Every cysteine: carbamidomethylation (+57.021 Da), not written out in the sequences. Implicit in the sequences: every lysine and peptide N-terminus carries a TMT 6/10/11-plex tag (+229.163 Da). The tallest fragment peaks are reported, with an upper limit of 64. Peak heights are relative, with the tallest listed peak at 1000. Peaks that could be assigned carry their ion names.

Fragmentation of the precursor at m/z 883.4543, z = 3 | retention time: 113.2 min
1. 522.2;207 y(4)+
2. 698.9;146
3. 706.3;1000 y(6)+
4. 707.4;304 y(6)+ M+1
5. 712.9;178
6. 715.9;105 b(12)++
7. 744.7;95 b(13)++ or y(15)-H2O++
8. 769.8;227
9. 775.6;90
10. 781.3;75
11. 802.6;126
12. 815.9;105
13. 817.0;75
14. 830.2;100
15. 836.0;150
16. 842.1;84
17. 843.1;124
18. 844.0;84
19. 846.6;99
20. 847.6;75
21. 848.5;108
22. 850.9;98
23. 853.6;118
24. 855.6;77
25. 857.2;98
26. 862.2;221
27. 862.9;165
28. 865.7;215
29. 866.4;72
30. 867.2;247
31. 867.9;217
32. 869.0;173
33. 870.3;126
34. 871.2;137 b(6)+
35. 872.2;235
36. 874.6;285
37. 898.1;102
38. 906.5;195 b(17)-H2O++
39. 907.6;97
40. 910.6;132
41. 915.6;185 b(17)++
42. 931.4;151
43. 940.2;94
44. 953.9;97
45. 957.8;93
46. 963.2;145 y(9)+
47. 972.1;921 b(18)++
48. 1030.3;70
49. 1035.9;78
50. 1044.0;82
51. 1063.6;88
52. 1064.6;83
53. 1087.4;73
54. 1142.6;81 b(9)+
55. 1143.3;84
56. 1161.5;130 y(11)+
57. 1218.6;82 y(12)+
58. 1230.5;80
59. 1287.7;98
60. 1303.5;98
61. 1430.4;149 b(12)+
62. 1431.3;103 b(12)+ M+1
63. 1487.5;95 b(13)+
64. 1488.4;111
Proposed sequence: LGETLQGTLCGAGPTSGLPSPSYR
Chance of being right: 0.90
Next best: -
Molecular formula: C111[13C]4H187N30[15N]O38S
Matched intensity: 40%
Backbone bonds with an ion: 8 of 23
From protein: Lysosomal-trafficking regulator (Lyst, P97412)
Location: 650-673
Protein's organism: Mus musculus

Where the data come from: The study's record names Homo sapiens and Mus musculus. Sample details: material: hippocampus; tmt channels: Ubqln2 knockout and wild type littermates mixed; method: TMT10-plex SPS-MS3, Orbitrap Fusion; fraction: 1. Enzyme used for proteolysis: trypsin. Fragmentation: CID. Fragments were measured at unit resolution, so match them within 0.5 m/z.